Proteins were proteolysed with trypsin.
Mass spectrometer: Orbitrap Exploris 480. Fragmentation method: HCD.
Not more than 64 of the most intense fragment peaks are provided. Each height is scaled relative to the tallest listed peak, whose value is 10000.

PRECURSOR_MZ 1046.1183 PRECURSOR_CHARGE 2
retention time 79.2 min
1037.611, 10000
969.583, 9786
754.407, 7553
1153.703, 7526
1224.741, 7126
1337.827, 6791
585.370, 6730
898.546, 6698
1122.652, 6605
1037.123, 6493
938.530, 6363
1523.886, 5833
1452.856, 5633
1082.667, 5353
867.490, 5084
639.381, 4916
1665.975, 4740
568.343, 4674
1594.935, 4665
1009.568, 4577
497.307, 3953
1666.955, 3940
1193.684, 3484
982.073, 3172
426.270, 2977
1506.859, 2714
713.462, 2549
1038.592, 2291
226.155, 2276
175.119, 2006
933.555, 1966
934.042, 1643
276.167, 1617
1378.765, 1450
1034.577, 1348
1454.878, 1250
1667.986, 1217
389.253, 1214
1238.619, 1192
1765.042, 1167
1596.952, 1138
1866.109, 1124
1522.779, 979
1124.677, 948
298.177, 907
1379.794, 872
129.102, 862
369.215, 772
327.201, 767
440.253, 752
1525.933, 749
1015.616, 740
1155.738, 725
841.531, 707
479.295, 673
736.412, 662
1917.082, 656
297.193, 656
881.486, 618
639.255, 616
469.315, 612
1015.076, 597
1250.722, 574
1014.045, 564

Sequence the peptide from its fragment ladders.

Precursor m/z 1046.1183, charge 2+, neutral mass 2090.222 Da.

Stepping through the y ions from the C-terminus, beginning from water plus a proton (19.018):
y1 175.119: +156.101 = R
y2 276.167: +101.048 = T
y3 389.253: +113.086 = L/I
y5 585.370: +196.117 = tentatively P + V, order unknown
y6 713.462: +128.092 = K
y7 841.531: +128.069 = Q
y8 898.546: +57.015 = G
y9 969.583: +71.037 = A
y10 1082.667: +113.084 = L/I
y11 1153.703: +71.036 = A
y12 1224.741: +71.038 = A
y13 1337.827: +113.086 = L/I
y14 1452.856: +115.029 = D
y15 1523.886: +71.030 = A
y16 1594.935: +71.049 = A
y17 1665.975: +71.040 = A
y18 1765.042: +99.067 = V
How far from the last y ion to MH+? 326.19 = an unread stretch

The b series goes from the N-terminus, and its starting value is a proton (1.007):
b2 226.155: +225.148 = tentatively K + P, order unknown
b3 327.201: +101.046 = T
b4 426.270: +99.069 = V
b5 497.307: +71.037 = A
b6 568.343: +71.036 = A
b7 639.381: +71.038 = A
b8 754.407: +115.026 = D
b9 867.490: +113.083 = L/I
b10 938.530: +71.040 = A
b11 1009.568: +71.038 = A
b12 1122.652: +113.084 = L/I
b13 1193.684: +71.032 = A
b14 1250.722: +57.038 = G
b15 1378.765: +128.043 = Q
b16 1506.859: +128.094 = K

Together the steps give <gap 225.148>TVAAADLAALAGQK<gap 196.117>LTR, with each open stretch written as its mass. L = Leu or Ile.

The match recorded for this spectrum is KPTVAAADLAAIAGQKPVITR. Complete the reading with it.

KP weighs 225.148, for the gap of 225.148.
PV weighs 196.121, for the gap of 196.117.
Calculated mass 2090.221 Da; observed 2090.222 Da.

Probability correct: 99%
Identified fragments:
y1	175.119
y2	276.167
y3	389.253
y5	585.370
y6	713.462
y7	841.531
y8	898.546
y9	969.583
y10	1082.667
y11	1153.703
y12	1224.741
y13	1337.827
y14	1452.856
y15	1523.886
y16	1594.935
y17	1665.975
y18	1765.042
y19²⁺	933.555
y20²⁺	982.073
b2	226.155
b3	327.201
b4	426.270
b5	497.307
b6	568.343
b7	639.381
b8	754.407
b9	867.490
b10	938.530
b11	1009.568
b12	1122.652
b13	1193.684
b14	1250.722
b15	1378.765
b16	1506.859
b5-H2O	479.295
a5	469.315
parent-H2O²⁺	1037.123
parent-NH3²⁺	1037.611
internal-PTV	298.177
internal-PTVA	369.215
internal-PTVAA	440.253